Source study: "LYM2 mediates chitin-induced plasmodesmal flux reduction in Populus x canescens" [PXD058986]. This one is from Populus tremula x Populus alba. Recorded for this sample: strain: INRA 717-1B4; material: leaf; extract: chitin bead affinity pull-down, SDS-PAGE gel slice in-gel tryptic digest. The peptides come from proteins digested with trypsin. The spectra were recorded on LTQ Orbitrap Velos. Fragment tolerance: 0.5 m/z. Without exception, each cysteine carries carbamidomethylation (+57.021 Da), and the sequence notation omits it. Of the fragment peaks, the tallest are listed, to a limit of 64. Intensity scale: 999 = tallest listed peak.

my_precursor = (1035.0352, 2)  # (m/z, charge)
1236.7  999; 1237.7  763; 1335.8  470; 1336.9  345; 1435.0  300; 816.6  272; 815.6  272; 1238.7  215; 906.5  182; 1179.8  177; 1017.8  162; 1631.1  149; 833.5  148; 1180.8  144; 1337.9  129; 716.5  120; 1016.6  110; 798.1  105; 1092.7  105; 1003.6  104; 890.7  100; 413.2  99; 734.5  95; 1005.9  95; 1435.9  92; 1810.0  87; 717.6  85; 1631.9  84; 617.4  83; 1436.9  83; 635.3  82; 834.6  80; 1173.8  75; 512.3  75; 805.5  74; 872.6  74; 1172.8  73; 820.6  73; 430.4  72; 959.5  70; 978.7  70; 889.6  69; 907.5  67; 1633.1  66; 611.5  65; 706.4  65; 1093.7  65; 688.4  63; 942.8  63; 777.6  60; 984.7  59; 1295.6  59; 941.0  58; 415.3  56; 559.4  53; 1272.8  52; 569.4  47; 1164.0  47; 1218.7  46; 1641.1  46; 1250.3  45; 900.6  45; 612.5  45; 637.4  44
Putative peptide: FGSFPVVVGSSVEM(ox)AEAVLK [very strong, 99%]
Modifications: oxidation on M14
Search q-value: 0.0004
Neutral mass: 2068.056 Da
Residues the ladder does not order: F1-F4, P5-V6, M14-A15, A17-V18, L19-K20
Fragment assignments:
y4	430.4
y5	559.4
b6-H2O	617.4
b6	635.3
a7	706.4
b7-H2O	716.5
b7	734.5
y7	777.6
a8	805.5
b8-H2O	815.6
b8	833.5
b8 isotope	834.6
b9-H2O	872.6
b9	890.7
y8	906.5
y8 isotope	907.5
b10-H2O	959.5
y9	1005.9
y10	1092.7
y10 isotope	1093.7
b12	1164.0
y11	1179.8
y11 isotope	1180.8
y12-H2O	1218.7
y12	1236.7
y12 isotope	1237.7
y13	1335.8
y13 isotope	1336.9
y14	1435.0
y14 isotope	1435.9
y16	1631.1
y16 isotope	1631.9
b18	1810.0